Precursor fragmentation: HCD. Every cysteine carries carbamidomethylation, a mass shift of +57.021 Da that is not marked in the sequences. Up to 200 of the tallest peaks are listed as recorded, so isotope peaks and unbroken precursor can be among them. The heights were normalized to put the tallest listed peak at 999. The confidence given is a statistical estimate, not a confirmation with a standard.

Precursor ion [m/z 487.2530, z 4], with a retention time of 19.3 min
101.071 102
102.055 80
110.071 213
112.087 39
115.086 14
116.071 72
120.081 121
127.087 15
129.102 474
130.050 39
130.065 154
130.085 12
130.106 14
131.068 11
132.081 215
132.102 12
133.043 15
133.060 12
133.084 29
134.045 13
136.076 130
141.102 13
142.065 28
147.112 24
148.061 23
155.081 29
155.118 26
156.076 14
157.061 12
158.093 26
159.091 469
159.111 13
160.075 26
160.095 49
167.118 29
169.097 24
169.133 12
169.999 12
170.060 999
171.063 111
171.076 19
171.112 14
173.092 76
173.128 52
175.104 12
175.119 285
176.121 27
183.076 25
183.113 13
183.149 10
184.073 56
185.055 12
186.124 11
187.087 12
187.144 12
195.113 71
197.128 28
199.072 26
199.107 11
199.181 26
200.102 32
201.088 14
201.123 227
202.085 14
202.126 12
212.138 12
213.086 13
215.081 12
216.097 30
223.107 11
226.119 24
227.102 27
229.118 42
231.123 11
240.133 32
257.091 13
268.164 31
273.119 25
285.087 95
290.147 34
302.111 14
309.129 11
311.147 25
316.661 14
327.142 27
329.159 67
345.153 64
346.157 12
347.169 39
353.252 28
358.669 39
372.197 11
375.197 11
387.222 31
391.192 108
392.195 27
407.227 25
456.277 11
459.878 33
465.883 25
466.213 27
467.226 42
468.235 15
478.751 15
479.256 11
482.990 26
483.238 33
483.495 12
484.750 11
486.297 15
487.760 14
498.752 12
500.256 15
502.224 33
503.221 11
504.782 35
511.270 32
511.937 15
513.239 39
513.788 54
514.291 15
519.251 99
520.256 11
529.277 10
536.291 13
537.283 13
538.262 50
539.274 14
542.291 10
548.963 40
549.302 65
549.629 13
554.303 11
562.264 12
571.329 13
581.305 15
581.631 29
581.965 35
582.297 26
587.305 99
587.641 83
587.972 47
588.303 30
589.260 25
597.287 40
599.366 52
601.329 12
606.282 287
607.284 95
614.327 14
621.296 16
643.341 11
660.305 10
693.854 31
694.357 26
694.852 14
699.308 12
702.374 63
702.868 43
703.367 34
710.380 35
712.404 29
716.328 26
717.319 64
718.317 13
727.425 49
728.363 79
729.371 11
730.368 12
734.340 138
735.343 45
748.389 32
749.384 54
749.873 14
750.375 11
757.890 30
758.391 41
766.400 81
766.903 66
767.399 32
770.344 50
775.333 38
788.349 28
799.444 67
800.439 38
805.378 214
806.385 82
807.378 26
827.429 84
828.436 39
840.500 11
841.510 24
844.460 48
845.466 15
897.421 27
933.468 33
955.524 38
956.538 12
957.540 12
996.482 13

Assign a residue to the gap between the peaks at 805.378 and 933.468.
gap=128.090; residue=lysine (K); residue mass=128.095

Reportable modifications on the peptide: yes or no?
No, nothing to report.

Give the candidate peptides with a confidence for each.
1. WDLQTRNVKAQSQTDR (confidence 0.99)

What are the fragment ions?
101.071 → imm. Q
112.087 → imm. R-NH3
158.093 → y1-NH3
159.091 → imm. W
160.095 → imm. W isotope
175.119 → y1
176.121 → y1 isotope
273.119 → y2-NH3
290.147 → y2
302.111 → b2
358.669 → y6-H2O++
372.197 → int. TRN
391.192 → y3
392.195 → y3 isotope
482.990 → p-NH3++++
483.238 → p-NH3++++ isotope
498.752 → b8-NH3++
500.256 → int. QTRN
502.224 → y4-NH3
511.270 → y13+++
519.251 → y4
520.256 → y4 isotope
548.963 → y14+++
549.302 → y14+++ isotope
587.305 → y15+++
587.641 → y15+++ isotope
587.972 → y15+++ 2nd isotope
588.303 → y15+++ 3rd isotope
589.260 → y5-NH3
606.282 → y5
607.284 → y5 isotope
693.854 → y12-NH3++
694.357 → y12-NH3++ isotope
694.852 → y12-NH3++ 2nd isotope
702.374 → y12++
716.328 → y6-H2O
717.319 → y6-NH3
718.317 → y6-NH3 isotope
734.340 → y6
735.343 → y6 isotope
757.890 → y13-NH3++
758.391 → y13-NH3++ isotope
766.400 → y13++
766.903 → y13++ isotope
767.399 → y13++ 2nd isotope
788.349 → y7-NH3
805.378 → y7
806.385 → y7 isotope
897.421 → b7-NH3
933.468 → y8
996.482 → b8-NH3